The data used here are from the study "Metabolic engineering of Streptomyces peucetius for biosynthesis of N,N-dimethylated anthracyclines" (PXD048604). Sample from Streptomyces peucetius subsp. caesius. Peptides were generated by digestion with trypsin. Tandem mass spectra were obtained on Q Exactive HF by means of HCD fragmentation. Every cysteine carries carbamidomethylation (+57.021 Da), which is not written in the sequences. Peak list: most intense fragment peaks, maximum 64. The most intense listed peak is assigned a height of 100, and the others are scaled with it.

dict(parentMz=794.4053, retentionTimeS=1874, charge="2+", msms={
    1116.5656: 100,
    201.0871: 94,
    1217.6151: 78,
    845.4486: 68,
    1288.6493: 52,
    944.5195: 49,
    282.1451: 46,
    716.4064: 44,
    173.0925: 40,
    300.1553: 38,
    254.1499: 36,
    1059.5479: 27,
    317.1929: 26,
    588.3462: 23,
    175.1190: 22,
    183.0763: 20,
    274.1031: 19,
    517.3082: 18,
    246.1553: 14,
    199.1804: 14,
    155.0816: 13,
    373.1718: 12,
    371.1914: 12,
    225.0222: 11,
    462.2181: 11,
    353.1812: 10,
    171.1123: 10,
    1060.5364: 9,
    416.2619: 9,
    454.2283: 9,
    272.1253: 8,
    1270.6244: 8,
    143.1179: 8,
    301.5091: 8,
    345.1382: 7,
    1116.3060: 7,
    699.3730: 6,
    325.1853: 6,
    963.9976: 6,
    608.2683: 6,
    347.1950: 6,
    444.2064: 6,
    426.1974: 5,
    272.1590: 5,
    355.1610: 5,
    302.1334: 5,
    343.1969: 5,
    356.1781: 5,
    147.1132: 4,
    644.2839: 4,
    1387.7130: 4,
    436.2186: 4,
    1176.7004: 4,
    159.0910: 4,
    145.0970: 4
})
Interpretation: EAVATGDVEQATVAAR
Estimated confidence: high
Other possibilities: none close
Modifications: none
Elemental formula: C65H110N20O26
Precursor error: +3.8 ppm
Matched intensity: 83%
Bond coverage: 14 of 15
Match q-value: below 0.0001
From protein: Small ribosomal subunit protein bS20 (rpsT, A0ABY6I7W6)
Protein positions: 37-52
Protein's organism: Streptomyces peucetius
Measured neutral mass: 1586.796 Da
Interpreted peaks: int AV-CO 143.1179, int AV 171.1123, a2 173.0925, y1 175.1190, b2-H2O 183.0763, b2 201.0871, y2 246.1553, int GDV 272.1253, a3 272.1590, int TGD 274.1031, b3-H2O 282.1451, b3 300.1553, y3 317.1929, a4 343.1969, int ATGD 345.1382, b4-H2O 353.1812, b4 371.1914, int TGDV 373.1718, y4 416.2619, b5-H2O 454.2283, y5 517.3082, y6 588.3462, b7 644.2839, y7-NH3 699.3730, y7 716.4064, y8 845.4486, y9 944.5195, y10 1059.5479, y11 1116.5656, y12 1217.6151, y13 1288.6493, y14 1387.7130